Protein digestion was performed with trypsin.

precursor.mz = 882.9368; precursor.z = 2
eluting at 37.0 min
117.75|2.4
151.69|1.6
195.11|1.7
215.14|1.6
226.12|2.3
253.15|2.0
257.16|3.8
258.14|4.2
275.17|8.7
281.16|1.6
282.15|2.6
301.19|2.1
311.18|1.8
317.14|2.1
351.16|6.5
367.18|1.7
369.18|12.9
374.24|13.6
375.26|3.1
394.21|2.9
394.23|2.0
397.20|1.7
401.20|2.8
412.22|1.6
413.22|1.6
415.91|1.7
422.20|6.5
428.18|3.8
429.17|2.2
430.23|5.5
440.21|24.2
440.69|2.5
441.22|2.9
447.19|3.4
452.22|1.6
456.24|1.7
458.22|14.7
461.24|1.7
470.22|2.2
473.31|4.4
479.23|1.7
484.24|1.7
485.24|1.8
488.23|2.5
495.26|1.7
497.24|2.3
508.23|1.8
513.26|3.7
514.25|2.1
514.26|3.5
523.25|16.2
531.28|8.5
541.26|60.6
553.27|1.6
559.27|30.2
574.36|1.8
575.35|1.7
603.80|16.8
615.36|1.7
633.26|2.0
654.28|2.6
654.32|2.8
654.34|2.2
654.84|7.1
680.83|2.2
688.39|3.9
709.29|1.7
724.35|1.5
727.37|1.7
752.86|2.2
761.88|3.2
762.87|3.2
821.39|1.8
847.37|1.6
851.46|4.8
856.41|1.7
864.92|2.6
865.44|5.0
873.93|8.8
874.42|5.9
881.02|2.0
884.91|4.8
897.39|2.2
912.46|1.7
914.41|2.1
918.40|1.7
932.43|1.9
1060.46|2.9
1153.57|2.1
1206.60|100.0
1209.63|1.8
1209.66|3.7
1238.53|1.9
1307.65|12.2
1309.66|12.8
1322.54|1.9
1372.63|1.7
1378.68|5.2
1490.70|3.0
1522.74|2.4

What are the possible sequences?
ELGSATPEEYNTVVQK
Reliability: 99%

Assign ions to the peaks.
ion	m/z
y10	1206.60
b6-H2O	541.26
b6	559.27
b5-H2O	440.21
y10 2+	603.80
b5	458.22
y3	374.24
b4-H2O	369.18
y11	1307.65
precursor-H2O 2+	873.93
y2	275.17
a6	531.28
precursor-NH3 2+	874.42
y12	1378.68
y7	851.46
y4	473.31
y6	688.39
y2-H2O	257.16
y14 2+	761.88
b14	1490.70
y11 2+	654.32
b3-H2O	282.15
y14	1522.74
y12-H2O 2+	680.83
y14-H2O 2+	752.86
b9	914.41
y5	574.36
a2	215.14
y13-H2O 2+	724.35

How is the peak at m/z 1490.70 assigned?
The annotation at m/z 1490.70 is b14, which stands for the first 14 residues (ELGSATPEEYNTVV), charge 1+.

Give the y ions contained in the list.
y2, y3, y4, y5, y6, y7, y10, y11, y12 and y14.

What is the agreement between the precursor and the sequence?
The error is +0.7 ppm, given a calculated m/z of 882.9362.

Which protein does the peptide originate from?
Serine/threonine-protein kinase ATR (ATR, Q13535), residues 17 to 32.